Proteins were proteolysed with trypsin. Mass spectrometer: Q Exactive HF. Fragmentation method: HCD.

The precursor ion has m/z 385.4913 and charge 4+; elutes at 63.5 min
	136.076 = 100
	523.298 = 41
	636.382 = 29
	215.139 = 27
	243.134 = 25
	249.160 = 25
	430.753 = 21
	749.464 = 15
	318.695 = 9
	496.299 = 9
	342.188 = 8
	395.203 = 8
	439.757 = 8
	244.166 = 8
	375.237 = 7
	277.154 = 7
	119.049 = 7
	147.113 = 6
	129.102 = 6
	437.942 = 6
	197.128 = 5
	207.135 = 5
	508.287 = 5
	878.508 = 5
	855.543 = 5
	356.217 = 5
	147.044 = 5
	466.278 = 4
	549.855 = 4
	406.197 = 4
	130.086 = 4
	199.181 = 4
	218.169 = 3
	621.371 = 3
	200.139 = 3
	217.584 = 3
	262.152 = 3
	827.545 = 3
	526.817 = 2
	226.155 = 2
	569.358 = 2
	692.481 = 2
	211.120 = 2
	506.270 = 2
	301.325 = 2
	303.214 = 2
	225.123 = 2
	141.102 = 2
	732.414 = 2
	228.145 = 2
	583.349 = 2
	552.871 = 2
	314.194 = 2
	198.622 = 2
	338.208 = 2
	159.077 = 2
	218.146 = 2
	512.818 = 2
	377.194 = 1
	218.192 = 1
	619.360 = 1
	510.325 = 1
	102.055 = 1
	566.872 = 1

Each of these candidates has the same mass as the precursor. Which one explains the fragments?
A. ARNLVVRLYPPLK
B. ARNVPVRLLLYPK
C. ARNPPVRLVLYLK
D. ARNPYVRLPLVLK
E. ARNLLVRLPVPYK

Option B. b and y ions matched to peaks: 4 for A, 8 for B, 4 for C, 4 for D and 5 for E.

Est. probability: 90%
Ions assigned:
y1-H2O 129.102
y1-NH3 130.086
imm(Y) 136.076
y1 147.113
b2-NH3 211.120
y2-H2O 226.155
b2 228.145
y2 244.166
a3 314.194
b3 342.188
y11^3 437.942
b9^2 510.325
y9^2 549.855
b10^2 566.872
b6-H2O 619.360
PVRLLL internal 692.481
Probable second peptide in the scan: YLELLGYRK, 3+, precursor 385.56. Ions: b2 277.154, y2 303.214, b3 406.197, y3 466.278, y4 523.298, y5 636.382, y6 749.464, y7 878.508